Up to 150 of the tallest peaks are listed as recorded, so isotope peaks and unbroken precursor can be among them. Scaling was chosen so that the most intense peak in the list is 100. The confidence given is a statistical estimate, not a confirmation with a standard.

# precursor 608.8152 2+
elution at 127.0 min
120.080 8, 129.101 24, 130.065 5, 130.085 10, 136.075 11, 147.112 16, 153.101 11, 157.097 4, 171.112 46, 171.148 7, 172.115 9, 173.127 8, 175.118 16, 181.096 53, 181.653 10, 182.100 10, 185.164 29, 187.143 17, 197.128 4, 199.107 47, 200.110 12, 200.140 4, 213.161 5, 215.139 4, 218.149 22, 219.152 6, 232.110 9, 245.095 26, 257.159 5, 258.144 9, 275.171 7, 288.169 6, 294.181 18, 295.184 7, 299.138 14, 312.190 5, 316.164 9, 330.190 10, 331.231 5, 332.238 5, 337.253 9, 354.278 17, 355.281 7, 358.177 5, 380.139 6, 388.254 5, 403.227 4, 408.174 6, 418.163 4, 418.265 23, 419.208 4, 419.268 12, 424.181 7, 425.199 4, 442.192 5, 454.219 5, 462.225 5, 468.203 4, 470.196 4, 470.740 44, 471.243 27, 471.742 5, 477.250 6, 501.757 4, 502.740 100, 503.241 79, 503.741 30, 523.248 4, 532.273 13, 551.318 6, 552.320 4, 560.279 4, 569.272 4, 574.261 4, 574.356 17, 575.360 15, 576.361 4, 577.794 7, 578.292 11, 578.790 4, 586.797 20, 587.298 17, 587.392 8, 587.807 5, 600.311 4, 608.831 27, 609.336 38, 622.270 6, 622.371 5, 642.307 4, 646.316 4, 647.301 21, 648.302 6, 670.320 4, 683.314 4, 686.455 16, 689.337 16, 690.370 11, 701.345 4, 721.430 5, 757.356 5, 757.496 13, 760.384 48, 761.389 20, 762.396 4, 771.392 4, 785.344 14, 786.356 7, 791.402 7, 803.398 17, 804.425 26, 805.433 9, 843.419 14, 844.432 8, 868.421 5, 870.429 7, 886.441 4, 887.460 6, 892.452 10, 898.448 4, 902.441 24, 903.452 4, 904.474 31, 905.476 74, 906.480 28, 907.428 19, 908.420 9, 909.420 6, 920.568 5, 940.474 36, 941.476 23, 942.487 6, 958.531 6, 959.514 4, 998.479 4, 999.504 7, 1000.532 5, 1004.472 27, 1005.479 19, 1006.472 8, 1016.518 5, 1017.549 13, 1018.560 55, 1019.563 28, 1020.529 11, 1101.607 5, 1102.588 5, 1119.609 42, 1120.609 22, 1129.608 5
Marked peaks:
  175.118 y1 +R
  403.227 y3 +VE
  532.273 y4 +E
  647.301 y5 +D
  760.384 y6 +L
  907.428 y7 +M[Oxidation]
  1004.472 y8 +P
  502.740 y8^2+
  213.161 b2 +VL
  843.419 y7-CH4SO
  940.474 y8-CH4SO
  470.740 y8-CH4SO^2+
  185.164 a2
  471.243 y8-CH4SO^2+ isotope
  471.742 y8-CH4SO^2+ 2nd isotope
  503.241 y8^2+ isotope
  503.741 y8^2+ 2nd isotope
  648.302 y5 isotope
  761.389 y6 isotope
  762.396 y6 2nd isotope
  941.476 y8-CH4SO isotope
  942.487 y8-CH4SO 2nd isotope
  1005.479 y8 isotope
Rank 1: VLPM[Oxidation]LDEVER
Conf.: high, 99%
Modifications: oxidation on M4
Chemical formula: C52H89N13O18S
Precursor error: -0.9 ppm
Explained intensity: 29%
Cleavages seen: 7 of 9
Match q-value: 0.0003
Taxon: Mycobacterium tuberculosis
Precursor neutral mass: 1215.616 Da

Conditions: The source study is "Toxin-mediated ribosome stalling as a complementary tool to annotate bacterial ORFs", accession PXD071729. Biological source: Mycobacterium tuberculosis H37Rv. The protease used was trypsin. Source instrument: Orbitrap Eclipse.